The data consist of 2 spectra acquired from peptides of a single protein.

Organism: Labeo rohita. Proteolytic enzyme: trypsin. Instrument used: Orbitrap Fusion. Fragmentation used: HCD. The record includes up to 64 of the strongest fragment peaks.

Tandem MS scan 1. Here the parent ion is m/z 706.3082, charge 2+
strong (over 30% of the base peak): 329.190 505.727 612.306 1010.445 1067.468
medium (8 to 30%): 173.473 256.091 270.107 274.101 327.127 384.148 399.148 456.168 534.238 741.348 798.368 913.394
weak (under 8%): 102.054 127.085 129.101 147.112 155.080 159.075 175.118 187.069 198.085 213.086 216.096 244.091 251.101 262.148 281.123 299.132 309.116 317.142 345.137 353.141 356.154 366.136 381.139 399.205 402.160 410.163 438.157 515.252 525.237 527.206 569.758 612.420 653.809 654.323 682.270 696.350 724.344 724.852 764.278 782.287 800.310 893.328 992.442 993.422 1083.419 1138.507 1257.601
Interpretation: EGSAGPN[+0.9840]GEPGEPGR (confidence 99%)
Peak labels: 612.31: y6; 505.73: y10++; 329.19: y3; 1010.45: y10; 1067.47: y11; 913.39: y9; 798.37: y8; 534.24: y11++; 399.15: internal-PN[+0.9840]GE; 327.13: b4-H2O; 270.11: internal-GPN[+0.9840]; 256.09: b3-H2O; 384.15: b5-H2O; 741.35: y7; 274.10: b3; 127.09: internal-GP-CO; 175.12: y1; 992.44: y10-H2O; 1138.51: y12; 187.07: b2; 216.10: internal-GSA; 515.25: y5; 155.08: internal-GP; 782.29: b9-H2O; 213.09: internal-PN[+0.9840]; 525.24: y11-H2O++; 159.08: a2; 402.16: b5; 102.05: a1; 569.76: y12++; 317.14: a4; 1083.42: b12; 345.14: b4; 198.09: internal-GSA-H2O; 993.42: y10-NH3

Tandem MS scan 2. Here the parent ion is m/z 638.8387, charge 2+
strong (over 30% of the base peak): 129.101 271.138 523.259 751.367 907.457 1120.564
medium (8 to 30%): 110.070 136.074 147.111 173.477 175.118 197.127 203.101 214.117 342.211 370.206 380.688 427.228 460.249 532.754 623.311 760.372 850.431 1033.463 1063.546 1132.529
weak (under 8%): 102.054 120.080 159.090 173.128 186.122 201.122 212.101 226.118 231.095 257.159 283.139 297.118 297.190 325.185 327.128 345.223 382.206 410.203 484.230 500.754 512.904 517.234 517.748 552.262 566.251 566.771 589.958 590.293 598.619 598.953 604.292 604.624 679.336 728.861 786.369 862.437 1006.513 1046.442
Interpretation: [+57.0215]-VGGVGVIDYANR (confidence 90%)
Peak labels: 129.10: a1; 907.46: y8; 271.14: b3; 1120.56: y11; 751.37: y6; 523.26: y4; 214.12: b2; 1063.55: y10; 136.07: imm Y; 342.21: a4; 427.23: b5; 175.12: y1; 850.43: y7; 370.21: b4; 186.12: a2

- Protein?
  Tryptophan 2,3-dioxygenase (TDO2, A0A498NRY6).

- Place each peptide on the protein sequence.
  EGSAGPNGEPGEPGR (724-738), VGGVGVIDYANR (1016-1027).

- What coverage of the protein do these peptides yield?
  Covered residues: 27/1278 (2%).